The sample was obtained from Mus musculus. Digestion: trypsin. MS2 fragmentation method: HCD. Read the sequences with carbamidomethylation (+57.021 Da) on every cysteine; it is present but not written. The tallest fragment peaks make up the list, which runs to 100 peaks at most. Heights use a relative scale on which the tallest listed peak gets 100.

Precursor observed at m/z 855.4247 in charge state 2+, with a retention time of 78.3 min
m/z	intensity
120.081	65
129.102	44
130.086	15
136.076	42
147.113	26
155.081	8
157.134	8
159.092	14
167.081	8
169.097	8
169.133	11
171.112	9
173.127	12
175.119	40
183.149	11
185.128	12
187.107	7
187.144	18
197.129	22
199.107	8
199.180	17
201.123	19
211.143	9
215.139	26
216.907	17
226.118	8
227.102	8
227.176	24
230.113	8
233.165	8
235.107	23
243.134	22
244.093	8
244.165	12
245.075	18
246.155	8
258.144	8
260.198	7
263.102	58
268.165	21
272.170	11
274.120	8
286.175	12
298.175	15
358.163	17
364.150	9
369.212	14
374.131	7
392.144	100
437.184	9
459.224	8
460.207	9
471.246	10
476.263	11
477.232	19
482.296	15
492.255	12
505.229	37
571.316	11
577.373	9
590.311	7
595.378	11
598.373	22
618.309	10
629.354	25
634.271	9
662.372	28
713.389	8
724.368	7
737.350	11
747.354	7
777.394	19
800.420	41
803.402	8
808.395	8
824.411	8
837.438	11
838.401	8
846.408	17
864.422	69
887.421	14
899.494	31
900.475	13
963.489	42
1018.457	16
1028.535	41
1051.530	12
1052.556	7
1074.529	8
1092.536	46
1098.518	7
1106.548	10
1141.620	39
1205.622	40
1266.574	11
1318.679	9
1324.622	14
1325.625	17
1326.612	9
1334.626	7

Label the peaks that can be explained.
175.119,y(1)
246.155,y(2)
492.255,y(4)
662.372,y(6)
777.394,y(7)
864.422,y(8)
963.489,y(9)
1092.536,y(10)
1205.622,y(11)
1318.679,y(12)
724.368,y(13)^2+
263.102,b(2)
392.144,b(3)
505.229,b(4)
618.309,b(5)
747.354,b(6)
846.408,b(7)
713.389,y(7)-64
800.420,y(8)-64
899.494,y(9)-64
1028.535,y(10)-64
1074.529,y(10)-18
1141.620,y(11)-64
374.131,b(3)-18
235.107,a(2)
364.150,a(3)
477.232,a(4)
471.246,int(DEIL)
120.081,imm(F)

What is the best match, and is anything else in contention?
FDEILEVSDGIM(ox)VAR (confident)